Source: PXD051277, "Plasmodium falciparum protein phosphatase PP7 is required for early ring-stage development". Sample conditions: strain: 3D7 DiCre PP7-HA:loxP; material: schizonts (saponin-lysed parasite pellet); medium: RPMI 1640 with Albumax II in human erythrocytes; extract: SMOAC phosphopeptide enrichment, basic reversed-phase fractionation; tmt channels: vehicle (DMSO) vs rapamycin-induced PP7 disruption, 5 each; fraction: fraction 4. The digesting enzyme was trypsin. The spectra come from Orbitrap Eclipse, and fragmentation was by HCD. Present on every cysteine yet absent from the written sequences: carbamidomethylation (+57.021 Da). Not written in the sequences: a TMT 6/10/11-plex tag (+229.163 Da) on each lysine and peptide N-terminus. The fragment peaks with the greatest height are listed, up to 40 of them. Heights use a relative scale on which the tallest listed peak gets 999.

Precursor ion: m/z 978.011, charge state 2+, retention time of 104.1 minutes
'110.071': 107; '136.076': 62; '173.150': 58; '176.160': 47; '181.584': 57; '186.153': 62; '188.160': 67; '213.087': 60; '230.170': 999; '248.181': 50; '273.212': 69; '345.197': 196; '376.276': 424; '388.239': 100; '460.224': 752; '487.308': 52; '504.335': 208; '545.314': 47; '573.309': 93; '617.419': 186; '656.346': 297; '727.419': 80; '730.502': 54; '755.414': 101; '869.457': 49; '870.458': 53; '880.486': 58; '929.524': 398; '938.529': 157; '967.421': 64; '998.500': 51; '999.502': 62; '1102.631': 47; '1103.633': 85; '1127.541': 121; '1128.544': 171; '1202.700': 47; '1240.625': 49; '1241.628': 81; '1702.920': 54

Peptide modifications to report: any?
Yes. The peptide carries the following: phosphorylation on T4.

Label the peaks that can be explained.
m/z 376.276: y1
m/z 504.335: y2
m/z 617.419: y3
m/z 730.502: y4
m/z 1102.631: y7
m/z 345.197: b1
m/z 460.224: b2
m/z 573.309: b3
m/z 487.308: y2-NH3
m/z 656.346: b4-H3PO4
m/z 755.414: b5-H3PO4
m/z 869.457: b6-H3PO4
m/z 998.500: b7-H3PO4
m/z 1127.541: b8-H3PO4
m/z 1240.625: b9-H3PO4
m/z 545.314: a3
m/z 230.170: cleaved tag
m/z 870.458: b6-H3PO4 M+1
m/z 999.502: b7-H3PO4 M+1

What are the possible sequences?
DDIT(ph)VNEEILQK
Match probability: 0.99

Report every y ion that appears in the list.
y1, y2, y3, y4 and y7.

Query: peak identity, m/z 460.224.
m/z 460.224 corresponds to b2, i.e. the first 2 residues (DD), charge 1+.

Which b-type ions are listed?
b1, b2 and b3.

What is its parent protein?
asparagine--tRNA ligase (PF3D7_0211800, O96198), residues 5 to 16.